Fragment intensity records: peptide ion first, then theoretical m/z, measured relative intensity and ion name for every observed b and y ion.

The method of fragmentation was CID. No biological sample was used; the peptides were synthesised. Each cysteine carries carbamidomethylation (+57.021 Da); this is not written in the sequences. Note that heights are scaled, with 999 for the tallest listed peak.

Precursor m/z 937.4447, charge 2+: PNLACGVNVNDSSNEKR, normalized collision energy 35
303.2139 / 70 "y2"
325.1870 / 100 "b3"
396.2242 / 90 "b4"
432.2565 / 30 "y3"
524.7545 / 20 "y9++"
546.2994 / 50 "y4"
556.2548 / 70 "b5"
581.7760 / 10 "y10++"
613.2762 / 60 "b6"
631.3102 / 10 "y11++"
633.3315 / 70 "y5"
659.8209 / 30 "y12++"
712.3447 / 180 "b7"
720.3635 / 999 "y6"
739.8362 / 90 "y13++"
775.3548 / 170 "y14++"
826.3876 / 110 "b8"
831.8969 / 320 "y15++"
835.3904 / 180 "y7"
850.3889 / 40 "b16++"
888.9183 / 210 "y16++"
925.4560 / 200 "b9"
949.4333 / 440 "y8"
1039.4989 / 60 "b10"
1048.5018 / 190 "y9"
1154.5259 / 480 "b11"
1162.5447 / 799 "y10"
1241.5579 / 20 "b12"
1261.6132 / 130 "y11"
1318.6345 / 450 "y12"
1328.5900 / 20 "b13"
1442.6328 / 20 "b14"
1478.6653 / 410 "y13"
1549.7024 / 220 "y14"
1571.6754 / 110 "b15"
1662.7864 / 30 "y15"
1699.7704 / 140 "b16"

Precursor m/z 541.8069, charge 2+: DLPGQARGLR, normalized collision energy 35
286.6850 / 20 "y5++"
398.2090 / 20 "b8++"
427.7514 / 120 "y8++"
484.2934 / 999 "y9++"
511.2511 / 10 "b5"
908.4948 / 20 "b9"

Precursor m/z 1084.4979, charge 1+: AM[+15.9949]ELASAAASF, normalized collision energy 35
461.2065 / 60 "b4"
532.2436 / 90 "b5"
553.2617 / 60 "y6"
619.2756 / 80 "b6"
624.2988 / 70 "y7"
690.3127 / 340 "b7"
737.3828 / 20 "y8"
761.3498 / 589 "b8"
832.3869 / 869 "b9"
866.4254 / 40 "y9"
919.4189 / 999 "b10"
1013.4608 / 10 "y10"

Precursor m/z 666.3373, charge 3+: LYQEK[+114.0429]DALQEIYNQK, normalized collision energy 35
275.1714 / 50 "y2"
276.6425 / 10 "y4++"
277.1547 / 180 "b2"
333.1845 / 30 "y5++"
388.7005 / 20 "b5++"
389.2143 / 440 "y3"
397.7058 / 20 "y6++"
405.2133 / 120 "b3"
446.2140 / 20 "b6++"
461.7351 / 160 "y7++"
481.7325 / 30 "b7++"
518.2771 / 160 "y8++"
534.2559 / 140 "b4"
538.2745 / 280 "b8++"
552.2776 / 999 "y4"
553.7957 / 300 "y9++"
602.3038 / 270 "b9++"
611.3091 / 90 "y10++"
723.3672 / 230 "b11++"
732.3781 / 130 "y11++"
776.3937 / 160 "b5"
794.4043 / 689 "y6"
796.8994 / 509 "y12++"
804.8989 / 330 "b12++"
860.9286 / 529 "y13++"
861.9203 / 909 "b13++"
891.4207 / 80 "b6"
922.4629 / 360 "y7"
925.9496 / 120 "b14++"
942.4603 / 140 "y14++"
962.4578 / 190 "b7"
1035.5470 / 40 "y8"
1075.5419 / 200 "b8"
1106.5841 / 20 "y9"
1203.6005 / 50 "b9"
1332.6431 / 30 "b10"

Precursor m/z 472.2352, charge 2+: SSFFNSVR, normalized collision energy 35
175.1190 / 295 "y1"
274.1874 / 84 "y2"
322.1397 / 183 "b3"
361.2194 / 169 "y3"
428.7192 / 99 "y7++"
475.2623 / 42 "y4"
583.2511 / 70 "b5"
622.3307 / 999 "y5"
670.2831 / 28 "b6"
769.3992 / 858 "y6"

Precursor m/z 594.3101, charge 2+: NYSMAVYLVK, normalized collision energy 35
246.1812 / 30 "y2"
278.1135 / 300 "b2"
359.2653 / 50 "y3"
365.1456 / 60 "b3"
496.1860 / 20 "b4"
522.3286 / 120 "y4"
537.2886 / 50 "y9++"
567.2231 / 50 "b5"
621.3970 / 70 "y5"
666.2916 / 60 "b6"
692.4341 / 200 "y6"
823.4746 / 210 "y7"
829.3549 / 20 "b7"
910.5067 / 999 "y8"
942.4390 / 30 "b8"
1041.5073 / 50 "b9"

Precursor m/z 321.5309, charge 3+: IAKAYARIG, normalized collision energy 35
157.1153 / 10 "b3++"
389.7321 / 110 "y7++"
416.2616 / 40 "y4"
425.2507 / 999 "y8++"
579.3250 / 10 "y5"
650.3621 / 30 "y6"

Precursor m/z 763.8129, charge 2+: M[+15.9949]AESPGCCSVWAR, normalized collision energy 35
219.0798 / 20 "b2"
246.1561 / 40 "y2"
348.1224 / 140 "b3"
432.2354 / 220 "y3"
435.1544 / 170 "b4"
531.3038 / 40 "y4"
532.2072 / 20 "b5"
546.7393 / 160 "y9++"
590.2553 / 70 "y10++"
618.3358 / 50 "y5"
654.7766 / 50 "y11++"
749.2593 / 50 "b7"
778.3665 / 90 "y6"
909.2899 / 20 "b8"
938.3971 / 20 "y7"
995.4186 / 70 "y8"
996.3220 / 40 "b9"
1092.4713 / 999 "y9"
1095.3904 / 140 "b10"
1179.5034 / 529 "y10"
1281.4697 / 60 "b11"
1308.5460 / 90 "y11"
1352.5068 / 60 "b12"
1379.5831 / 20 "y12"